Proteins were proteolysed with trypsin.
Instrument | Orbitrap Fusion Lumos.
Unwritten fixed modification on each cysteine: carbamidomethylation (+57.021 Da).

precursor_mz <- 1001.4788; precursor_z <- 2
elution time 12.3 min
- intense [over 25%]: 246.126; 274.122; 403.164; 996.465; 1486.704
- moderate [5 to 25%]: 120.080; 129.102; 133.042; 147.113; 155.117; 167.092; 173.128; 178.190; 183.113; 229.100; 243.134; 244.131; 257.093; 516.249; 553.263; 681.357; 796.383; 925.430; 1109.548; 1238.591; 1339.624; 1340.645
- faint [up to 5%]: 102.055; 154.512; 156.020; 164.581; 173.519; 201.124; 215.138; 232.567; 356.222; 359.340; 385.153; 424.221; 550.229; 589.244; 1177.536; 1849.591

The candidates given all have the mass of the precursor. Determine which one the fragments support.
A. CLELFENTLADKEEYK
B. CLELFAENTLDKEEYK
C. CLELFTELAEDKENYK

CLELFTELAEDKENYK (C). Matched b and y ions stand at 6 for A, 6 for B and 13 for C.

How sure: very strong
Fragment assignments:
* 102.06 = imm. E
* 120.08 = imm. F
* 129.10 = y1-H2O
* 133.04 = a1
* 147.11 = y1
* 215.14 = internal LE-CO
* 243.13 = internal LE
* 244.13 = internal DK
* 246.13 = a2
* 274.12 = b2
* 385.15 = b3-H2O
* 403.16 = b3
* 424.22 = y3
* 516.25 = b4
* 553.26 = y4
* 681.36 = y5
* 796.38 = y6
* 925.43 = y7
* 996.47 = y8
* 1109.55 = y9
* 1238.59 = y10
* 1486.70 = y12